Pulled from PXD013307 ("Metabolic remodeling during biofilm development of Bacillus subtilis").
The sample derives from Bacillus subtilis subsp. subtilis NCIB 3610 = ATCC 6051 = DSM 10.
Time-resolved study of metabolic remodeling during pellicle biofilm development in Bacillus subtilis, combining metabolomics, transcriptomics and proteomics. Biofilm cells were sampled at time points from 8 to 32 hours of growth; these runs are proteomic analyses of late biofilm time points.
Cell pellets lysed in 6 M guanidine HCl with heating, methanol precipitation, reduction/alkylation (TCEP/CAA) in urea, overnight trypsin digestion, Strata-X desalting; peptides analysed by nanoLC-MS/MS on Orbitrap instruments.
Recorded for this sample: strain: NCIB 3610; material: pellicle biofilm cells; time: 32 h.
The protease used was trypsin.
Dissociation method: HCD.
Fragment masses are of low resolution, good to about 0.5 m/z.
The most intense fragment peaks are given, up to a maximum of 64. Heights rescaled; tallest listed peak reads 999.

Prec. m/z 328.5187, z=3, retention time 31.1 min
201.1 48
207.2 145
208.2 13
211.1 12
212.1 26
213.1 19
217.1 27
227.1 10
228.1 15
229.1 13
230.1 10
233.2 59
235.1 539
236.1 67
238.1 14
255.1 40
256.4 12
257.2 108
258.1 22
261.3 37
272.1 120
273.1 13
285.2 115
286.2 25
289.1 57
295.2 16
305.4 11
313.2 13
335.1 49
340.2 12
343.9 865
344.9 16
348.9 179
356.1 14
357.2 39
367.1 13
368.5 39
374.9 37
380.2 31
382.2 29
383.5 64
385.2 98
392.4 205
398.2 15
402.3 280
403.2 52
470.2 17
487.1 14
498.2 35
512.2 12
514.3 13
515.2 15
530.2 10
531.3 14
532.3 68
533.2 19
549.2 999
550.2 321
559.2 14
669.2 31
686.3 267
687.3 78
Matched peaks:
289.1 y2
402.3 y3
549.2 y4
686.3 y5
343.9 y5^2
392.4 y6^2
201.1 b2
272.1 y2-NH3
385.2 y3-NH3
403.2 y3 13C
550.2 y4 13C
687.3 y5 13C
Top candidate: SIPHFLNR
Match confidence: 0.99
Not ruled out: none in contention
Modified residues: none | Molecular formula: C45H70N14O11 | Calculated mass: 982.5348 Da | Mass error: -0.6 ppm | Residues the ladder does not order: S1-I2, N7-R8